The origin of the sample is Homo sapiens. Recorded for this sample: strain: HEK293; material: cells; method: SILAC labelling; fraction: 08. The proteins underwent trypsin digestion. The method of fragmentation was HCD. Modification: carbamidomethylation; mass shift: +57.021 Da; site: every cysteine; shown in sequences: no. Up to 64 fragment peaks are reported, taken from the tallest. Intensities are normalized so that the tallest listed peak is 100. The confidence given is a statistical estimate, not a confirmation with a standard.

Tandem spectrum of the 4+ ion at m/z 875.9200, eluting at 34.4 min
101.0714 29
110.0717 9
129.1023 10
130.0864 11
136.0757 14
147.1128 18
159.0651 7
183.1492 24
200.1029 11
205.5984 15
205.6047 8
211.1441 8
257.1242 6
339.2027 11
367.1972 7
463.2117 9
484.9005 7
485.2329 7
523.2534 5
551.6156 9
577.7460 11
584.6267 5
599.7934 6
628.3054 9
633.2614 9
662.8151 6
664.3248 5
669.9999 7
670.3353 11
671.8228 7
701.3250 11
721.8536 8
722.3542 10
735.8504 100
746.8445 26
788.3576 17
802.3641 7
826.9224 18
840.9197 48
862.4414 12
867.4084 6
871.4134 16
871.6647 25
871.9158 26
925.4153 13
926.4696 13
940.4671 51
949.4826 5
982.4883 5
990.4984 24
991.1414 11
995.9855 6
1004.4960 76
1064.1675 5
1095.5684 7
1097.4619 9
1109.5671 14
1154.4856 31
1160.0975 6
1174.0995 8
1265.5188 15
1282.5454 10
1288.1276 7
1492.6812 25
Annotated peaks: 101.0714 Imm-Q | 110.0717 Imm-H | 129.1023 y1-H2O | 130.0864 y1-NH3 | 136.0757 Imm-Y | 147.1128 y1 | 183.1492 int(PI-CO) | 200.1029 int(AQ) | 211.1441 int(PI) | 257.1242 y4-NH3(2+) | 339.2027 int(QPI) | 367.1972 y3 | 463.2117 y8(2+) | 523.2534 b13(3+) | 577.7460 y11(2+) | 584.6267 b15(3+) | 599.7934 b9(2+) | 628.3054 b10(2+) | 633.2614 y12-NH3(2+) | 662.8151 b11-H2O(2+) | 669.9999 b17(3+) | 670.3353 b17(3+) M+1 | 671.8228 b11(2+) | 701.3250 y6 | 735.8504 b12(2+) | 746.8445 y14(2+) | 788.3576 y7 | 802.3641 y15-NH3(2+) | 840.9197 b14(2+) | 871.4134 prec-NH3(4+) | 871.6647 prec-NH3(4+) M+1 | 871.9158 prec-NH3(4+) M+2 | 925.4153 y8 | 940.4671 b16(2+) | 995.9855 b17-NH3(2+) | 1004.4960 b17(2+) | 1064.1675 b29(3+) | 1097.4619 y10 | 1109.5671 b19(2+) | 1154.4856 y11 | 1265.5188 y12-NH3 | 1282.5454 y12 | 1288.1276 b23(2+) | 1492.6812 y14
Sequences that fit:
- RRQTNNQNWGSQPIAQQPLQGGDHSGNYGYK selected as M+1 90%
Mods: none
Chemical formula: C148H223N51O49
Explained intensity: 80%
Source protein: Heterogeneous nuclear ribonucleoprotein Q (SYNCRIP, O60506)
Protein positions: 577-607
Protein's organism: Homo sapiens
Observed mass: 3499.651 Da (M+1 peak)
Residues the ladder does not order: R1-W9, P18-L19, G22-D23, G26-Y28